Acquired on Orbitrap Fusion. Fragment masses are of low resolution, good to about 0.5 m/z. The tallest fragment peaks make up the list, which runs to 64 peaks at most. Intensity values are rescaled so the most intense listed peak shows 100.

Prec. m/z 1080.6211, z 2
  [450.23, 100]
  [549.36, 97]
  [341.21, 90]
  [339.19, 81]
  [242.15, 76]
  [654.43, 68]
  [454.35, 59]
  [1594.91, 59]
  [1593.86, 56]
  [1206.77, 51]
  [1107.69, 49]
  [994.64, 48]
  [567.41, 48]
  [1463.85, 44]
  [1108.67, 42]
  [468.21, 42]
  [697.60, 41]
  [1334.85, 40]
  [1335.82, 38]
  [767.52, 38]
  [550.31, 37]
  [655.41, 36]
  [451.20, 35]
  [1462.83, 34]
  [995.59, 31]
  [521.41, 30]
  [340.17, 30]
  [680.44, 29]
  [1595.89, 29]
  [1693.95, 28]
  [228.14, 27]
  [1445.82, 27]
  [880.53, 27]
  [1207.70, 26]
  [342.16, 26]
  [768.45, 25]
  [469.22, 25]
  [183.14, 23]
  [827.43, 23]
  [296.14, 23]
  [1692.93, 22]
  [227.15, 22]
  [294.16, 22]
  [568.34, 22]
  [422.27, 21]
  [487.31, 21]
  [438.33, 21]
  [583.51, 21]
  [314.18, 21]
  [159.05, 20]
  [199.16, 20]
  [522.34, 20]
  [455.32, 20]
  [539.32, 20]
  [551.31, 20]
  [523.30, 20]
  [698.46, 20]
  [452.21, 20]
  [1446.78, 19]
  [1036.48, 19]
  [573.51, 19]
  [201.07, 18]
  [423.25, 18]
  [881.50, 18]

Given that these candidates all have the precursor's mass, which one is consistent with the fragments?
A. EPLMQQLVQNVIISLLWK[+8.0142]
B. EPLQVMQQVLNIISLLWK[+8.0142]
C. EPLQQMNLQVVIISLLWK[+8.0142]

Result: B, EPLQVMQQVLNIISLLWK[+8.0142]. How many b and y ions does each candidate match? 9 for A, 17 for B and 12 for C.

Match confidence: confident
Peak assignments:
  159.05 W immonium
  199.16 a2
  227.15 b2
  341.21 y2
  450.23 b4-H2O
  451.20 b4-H2O M+1
  454.35 y3
  455.32 y3 M+1
  468.21 b4
  539.32 a5
  549.36 b5-H2O or y4-H2O
  567.41 y4
  568.34 y4 M+1
  654.43 y5
  655.41 y5 M+1
  680.44 b6-H2O
  767.52 y6
  880.53 y7
  881.50 y7 M+1
  994.64 y8
  995.59 y8 M+1
  1036.48 b9-NH3
  1107.69 y9
  1108.67 y9 M+1
  1206.77 y10
  1207.70 y10 M+1
  1334.85 y11
  1335.82 y11 M+1
  1445.82 y12-NH3
  1446.78 y12-NH3 M+1
  1462.83 y12
  1593.86 y13 or b14
  1692.93 y14
  1693.95 y14 M+1